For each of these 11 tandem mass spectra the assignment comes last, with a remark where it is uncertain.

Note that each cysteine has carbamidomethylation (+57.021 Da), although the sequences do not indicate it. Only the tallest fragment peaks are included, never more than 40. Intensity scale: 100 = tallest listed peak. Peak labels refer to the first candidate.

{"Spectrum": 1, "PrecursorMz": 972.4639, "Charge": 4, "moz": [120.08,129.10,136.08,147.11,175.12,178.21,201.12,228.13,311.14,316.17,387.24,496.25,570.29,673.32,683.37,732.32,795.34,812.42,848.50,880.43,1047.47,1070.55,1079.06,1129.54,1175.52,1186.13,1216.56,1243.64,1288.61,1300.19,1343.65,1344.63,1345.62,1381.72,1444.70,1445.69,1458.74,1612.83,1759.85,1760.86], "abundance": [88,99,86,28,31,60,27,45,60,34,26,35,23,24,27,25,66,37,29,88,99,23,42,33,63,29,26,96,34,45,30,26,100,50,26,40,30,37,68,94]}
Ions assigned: -
Candidates: none found

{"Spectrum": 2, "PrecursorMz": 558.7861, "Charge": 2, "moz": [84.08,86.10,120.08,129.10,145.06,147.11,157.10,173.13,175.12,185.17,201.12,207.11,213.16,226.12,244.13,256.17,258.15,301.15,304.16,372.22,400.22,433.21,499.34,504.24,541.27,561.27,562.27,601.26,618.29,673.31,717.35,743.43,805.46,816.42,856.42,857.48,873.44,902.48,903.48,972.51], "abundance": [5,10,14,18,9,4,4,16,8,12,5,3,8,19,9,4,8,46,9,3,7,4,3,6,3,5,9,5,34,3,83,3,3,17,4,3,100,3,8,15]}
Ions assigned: 175.12 y1; 304.16 y2; 433.21 y3; 504.24 y4; 618.29 y5; 717.35 y6; 816.42 y7; 873.44 y8; 972.51 y9; 601.26 y5-NH3; 856.42 y8-NH3; 129.10 int VG-CO; 157.10 int VG; 256.17 int VGV
Candidates:
#1 [+42.0106]-TVGVVNAEER picked at isotope +1 (firm)
Monoisotopic mass: 1114.5619 Da; Intensity explained: 58%

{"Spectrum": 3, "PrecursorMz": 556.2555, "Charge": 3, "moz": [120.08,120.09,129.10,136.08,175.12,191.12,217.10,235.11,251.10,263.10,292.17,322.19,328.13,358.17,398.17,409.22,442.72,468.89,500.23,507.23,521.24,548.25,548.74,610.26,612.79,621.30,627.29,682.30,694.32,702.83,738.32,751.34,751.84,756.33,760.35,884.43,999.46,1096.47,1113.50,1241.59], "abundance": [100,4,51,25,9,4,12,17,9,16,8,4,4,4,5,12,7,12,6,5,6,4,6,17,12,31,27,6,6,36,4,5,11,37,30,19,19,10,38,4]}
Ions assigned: -
Candidates: unassigned

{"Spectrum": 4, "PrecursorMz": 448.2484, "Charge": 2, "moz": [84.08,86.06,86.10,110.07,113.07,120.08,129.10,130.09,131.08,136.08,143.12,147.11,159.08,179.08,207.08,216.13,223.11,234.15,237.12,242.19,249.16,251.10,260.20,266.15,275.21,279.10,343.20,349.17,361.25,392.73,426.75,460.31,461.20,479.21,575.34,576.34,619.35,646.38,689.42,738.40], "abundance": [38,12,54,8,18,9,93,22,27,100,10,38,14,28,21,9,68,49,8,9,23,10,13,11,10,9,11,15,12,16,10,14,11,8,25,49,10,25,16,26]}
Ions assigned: 147.11 y1; 234.15 y2; 349.17 y3; 576.34 y5; 689.42 y6; 129.10 y1-H2O; 130.09 y1-NH3; 216.13 y2-H2O; 343.20 int KVD; 84.08 immonium K-NH3; 86.10 immonium L/I; 136.08 immonium Y
Candidates:
#1 [+42.0106]-YIKVDSK picked at isotope +1 (good)
Monoisotopic mass: 893.4858 Da; Intensity explained: 51%

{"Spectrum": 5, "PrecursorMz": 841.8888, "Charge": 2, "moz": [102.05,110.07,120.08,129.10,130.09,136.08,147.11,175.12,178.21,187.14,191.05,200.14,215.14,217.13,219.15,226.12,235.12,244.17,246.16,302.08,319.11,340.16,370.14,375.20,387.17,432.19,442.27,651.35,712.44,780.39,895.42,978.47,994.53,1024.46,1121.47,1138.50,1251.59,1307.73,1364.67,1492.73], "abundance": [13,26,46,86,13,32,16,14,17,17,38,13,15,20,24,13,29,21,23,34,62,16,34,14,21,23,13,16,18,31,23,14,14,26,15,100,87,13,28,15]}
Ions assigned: 175.12 y1; 246.16 y2; 375.20 y3; 651.35 y5; 780.39 y6; 895.42 y7; 1024.46 y8; 1138.50 y9; 1251.59 y10; 1364.67 y11; 1121.47 y9-NH3; 102.05 immonium E; 136.08 immonium Y
Candidates:
#1 [+42.0106]-M[+15.9949]Q[+0.9840]LLNEDEYIEAR (fair)
#2 [+42.0106]-M[+15.9949]QLLNEDEYIEAR picked at isotope +1 (speculative)
Deamidation and a 13C precursor both add about 1 Da.

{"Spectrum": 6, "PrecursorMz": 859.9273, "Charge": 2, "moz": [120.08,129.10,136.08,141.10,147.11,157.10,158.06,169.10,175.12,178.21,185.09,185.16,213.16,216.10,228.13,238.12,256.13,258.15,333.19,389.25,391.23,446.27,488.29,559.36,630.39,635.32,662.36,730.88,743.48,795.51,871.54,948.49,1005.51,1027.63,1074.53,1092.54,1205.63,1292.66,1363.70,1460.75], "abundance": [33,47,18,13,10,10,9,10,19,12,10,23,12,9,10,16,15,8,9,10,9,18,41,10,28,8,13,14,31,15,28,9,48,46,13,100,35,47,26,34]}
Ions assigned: 175.12 y1; 389.25 y3; 662.36 y5; 948.49 y8; 1005.51 y9; 1092.54 y10; 1205.63 y11; 1292.66 y12; 1363.70 y13; 1460.75 y14; 730.88 y14^2; 1074.53 y10-H2O; 141.10 int PA-CO; 169.10 int PA; 216.10 int SQ; 238.12 int PAS-H2O; 256.13 int PAS; 258.15 int LSG
Candidates:
#1 [+42.0106]-NTPASLSGSQASWTLR picked at isotope +1 (good)
Monoisotopic mass: 1716.8431 Da; Intensity explained: 50%

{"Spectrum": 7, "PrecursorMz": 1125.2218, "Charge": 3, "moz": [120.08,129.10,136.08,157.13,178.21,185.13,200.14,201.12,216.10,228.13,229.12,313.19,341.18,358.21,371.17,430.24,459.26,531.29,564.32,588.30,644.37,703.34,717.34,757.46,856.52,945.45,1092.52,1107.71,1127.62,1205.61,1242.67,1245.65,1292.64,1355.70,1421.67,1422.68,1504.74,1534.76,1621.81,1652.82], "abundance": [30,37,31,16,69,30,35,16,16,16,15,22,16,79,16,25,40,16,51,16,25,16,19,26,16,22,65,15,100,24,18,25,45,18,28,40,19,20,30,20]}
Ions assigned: 358.21 y3; 459.26 y4; 588.30 y5; 717.34 y6; 945.45 y8; 1092.52 y9; 1205.61 y10; 1292.64 y11; 1421.67 y12; 1534.76 y13; 1621.81 y14; 185.13 b2; 1245.65 b12; 703.34 b13^2; 1504.74 b14; 129.10 y1-H2O; 341.18 y3-NH3; 157.13 a2; 201.12 int SL; 229.12 int DL; 120.08 immonium F; 136.08 immonium Y; 1422.68 y12 iso1
Candidates:
#1 ALIGAYGQDDKICVFTSLESIFDLEETPNK (firm)
Monoisotopic mass: 3372.6435 Da; Intensity explained: 58%

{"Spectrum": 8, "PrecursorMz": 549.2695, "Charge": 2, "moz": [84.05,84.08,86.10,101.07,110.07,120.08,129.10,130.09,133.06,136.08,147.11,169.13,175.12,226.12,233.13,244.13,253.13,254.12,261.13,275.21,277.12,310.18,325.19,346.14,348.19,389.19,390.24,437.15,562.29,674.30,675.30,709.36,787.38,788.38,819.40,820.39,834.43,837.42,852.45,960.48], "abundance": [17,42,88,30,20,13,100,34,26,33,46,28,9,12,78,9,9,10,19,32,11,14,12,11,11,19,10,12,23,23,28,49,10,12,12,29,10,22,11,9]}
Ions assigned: 147.11 y1; 275.21 y2; 390.24 y3; 562.29 y5; 709.36 y6; 837.42 y7; 261.13 b2; 389.19 b3; 129.10 y1-H2O; 130.09 y1-NH3; 244.13 y4-H2O^2; 819.40 y7-H2O; 820.39 y7-NH3; 325.19 b3-CH4SO; 233.13 a2; 84.05 immonium Q-NH3; 84.08 immonium K-NH3; 86.10 immonium L/I; 101.07 immonium Q; 120.08 immonium F
Candidates:
#1 M[+15.9949]LQFGDDKK (firm)
Monoisotopic mass: 1096.5223 Da; Intensity explained: 69%

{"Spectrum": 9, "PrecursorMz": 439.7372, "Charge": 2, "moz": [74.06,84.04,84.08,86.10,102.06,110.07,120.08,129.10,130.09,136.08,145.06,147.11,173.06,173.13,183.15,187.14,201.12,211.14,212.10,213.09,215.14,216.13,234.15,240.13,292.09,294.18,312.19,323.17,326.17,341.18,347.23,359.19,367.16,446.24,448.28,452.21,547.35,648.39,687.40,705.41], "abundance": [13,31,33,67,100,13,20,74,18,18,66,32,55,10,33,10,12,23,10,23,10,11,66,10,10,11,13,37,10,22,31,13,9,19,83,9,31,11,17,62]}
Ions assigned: 147.11 y1; 234.15 y2; 347.23 y3; 448.28 y4; 547.35 y5; 648.39 y6; 705.41 y7; 129.10 y1-H2O; 130.09 y1-NH3; 216.13 y2-H2O; 687.40 y7-H2O; 359.19 int GTVT; 74.06 immonium T; 84.04 immonium E-H2O; 84.08 immonium K-NH3; 86.10 immonium L/I; 102.06 immonium E
Candidates:
#1 [+42.0106]-EGTVTLSK picked at isotope +2 (good)
Monoisotopic mass: 875.4600 Da; Intensity explained: 60%

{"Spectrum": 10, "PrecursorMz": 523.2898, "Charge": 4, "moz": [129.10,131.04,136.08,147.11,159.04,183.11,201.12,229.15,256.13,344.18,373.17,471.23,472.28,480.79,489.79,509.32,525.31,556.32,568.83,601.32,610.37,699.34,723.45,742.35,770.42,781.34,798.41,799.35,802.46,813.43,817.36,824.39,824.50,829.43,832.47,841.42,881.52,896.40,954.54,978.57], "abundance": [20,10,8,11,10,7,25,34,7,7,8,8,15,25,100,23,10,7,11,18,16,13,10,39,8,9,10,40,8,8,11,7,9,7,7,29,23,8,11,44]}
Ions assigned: 147.11 y1; 509.32 y4; 610.37 y5; 723.45 y6; 824.50 y7; 881.52 y8; 978.57 y9; 489.79 y9^2; 525.31 y10^2; 568.83 y11^2; 129.10 y1-H2O; 480.79 y9-H2O^2; 183.11 int LS-H2O; 201.12 int LS; 256.13 int SAP
Candidates:
#1 [+42.0106]-DIERGQ[+0.9840]VLSAPGTITPHKK (fair)
#2 [+42.0106]-DIERGQVLSAPGTITPHKK picked at isotope +1 (speculative)
Deamidation and a 13C precursor both add about 1 Da.

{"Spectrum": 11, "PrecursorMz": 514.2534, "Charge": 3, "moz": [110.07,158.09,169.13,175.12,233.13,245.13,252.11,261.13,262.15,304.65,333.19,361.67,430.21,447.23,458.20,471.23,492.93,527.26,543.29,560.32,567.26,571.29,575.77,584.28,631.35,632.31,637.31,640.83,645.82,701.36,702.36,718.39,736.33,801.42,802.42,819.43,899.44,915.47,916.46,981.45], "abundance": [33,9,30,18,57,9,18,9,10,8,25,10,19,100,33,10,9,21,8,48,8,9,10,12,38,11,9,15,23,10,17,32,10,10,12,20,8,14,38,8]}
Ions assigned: -
Candidates: no confident match

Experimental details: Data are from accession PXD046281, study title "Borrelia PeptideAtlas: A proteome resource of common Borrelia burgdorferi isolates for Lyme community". The sample was prepared from Borreliella burgdorferi.